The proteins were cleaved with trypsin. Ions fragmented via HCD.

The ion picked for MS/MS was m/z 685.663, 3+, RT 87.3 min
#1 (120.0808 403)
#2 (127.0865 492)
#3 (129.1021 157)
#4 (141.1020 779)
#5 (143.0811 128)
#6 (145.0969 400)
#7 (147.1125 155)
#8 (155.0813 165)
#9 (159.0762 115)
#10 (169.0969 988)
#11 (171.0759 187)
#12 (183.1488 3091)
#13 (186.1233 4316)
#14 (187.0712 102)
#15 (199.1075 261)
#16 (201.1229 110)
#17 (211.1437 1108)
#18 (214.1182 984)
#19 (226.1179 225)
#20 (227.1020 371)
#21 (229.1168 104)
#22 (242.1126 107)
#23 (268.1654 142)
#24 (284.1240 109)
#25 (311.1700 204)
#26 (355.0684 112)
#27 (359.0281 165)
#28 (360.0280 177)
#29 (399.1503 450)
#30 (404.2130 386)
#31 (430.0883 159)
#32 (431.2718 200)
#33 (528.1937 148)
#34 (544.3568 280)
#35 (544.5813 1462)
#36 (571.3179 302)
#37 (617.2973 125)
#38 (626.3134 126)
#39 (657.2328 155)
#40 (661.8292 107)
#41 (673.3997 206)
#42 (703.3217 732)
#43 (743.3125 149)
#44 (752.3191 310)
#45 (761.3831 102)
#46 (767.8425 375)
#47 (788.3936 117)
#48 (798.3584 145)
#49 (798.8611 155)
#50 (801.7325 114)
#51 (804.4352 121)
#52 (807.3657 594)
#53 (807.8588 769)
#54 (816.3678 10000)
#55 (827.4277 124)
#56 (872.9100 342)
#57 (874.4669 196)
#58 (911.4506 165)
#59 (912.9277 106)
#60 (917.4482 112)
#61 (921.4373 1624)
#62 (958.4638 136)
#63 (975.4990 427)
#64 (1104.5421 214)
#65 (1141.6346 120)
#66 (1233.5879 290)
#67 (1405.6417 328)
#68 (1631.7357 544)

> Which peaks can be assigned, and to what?
y1 +K 147.11; y3 +RQ 431.27; y4 +L 544.36; y5 +E 673.40; y6 +M 804.44; y8 +GN 975.50; y9 +E 1104.54; y10 +E 1233.59; y10^2+ 617.30; y12 +GD 1405.64; y12^2+ 703.32; y13^2+ +E 767.84; y14 +P 1631.74; y14^2+ 816.37; y15^2+ +I 872.91; y16^2+ +P 921.44; b2 +NV 214.12; b3 +P 311.17; y1-H2O 129.10; y14-H2O^2+ 807.37; y14-NH3^2+ 807.86; y16-NH3^2+ 912.93; a2 186.12; internal-EG-CO 159.08; internal-PI-CO 183.15; internal-EG 187.07; internal-PE-CO 199.11; internal-PI 211.14; internal-PE 227.10; internal-PEG 284.12; internal-PEGD 399.15; internal-PEGDE 528.19; internal-PEGDEE 657.23

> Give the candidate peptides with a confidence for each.
NVPIPEGDEEGNMELRQK 0.99

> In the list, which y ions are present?
y1, y3, y4, y5, y6, y8, y9, y10, y12, y13, y14, y15 and y16.

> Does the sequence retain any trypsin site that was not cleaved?
1, C-terminal to R16.

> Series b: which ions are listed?
b2 and b3.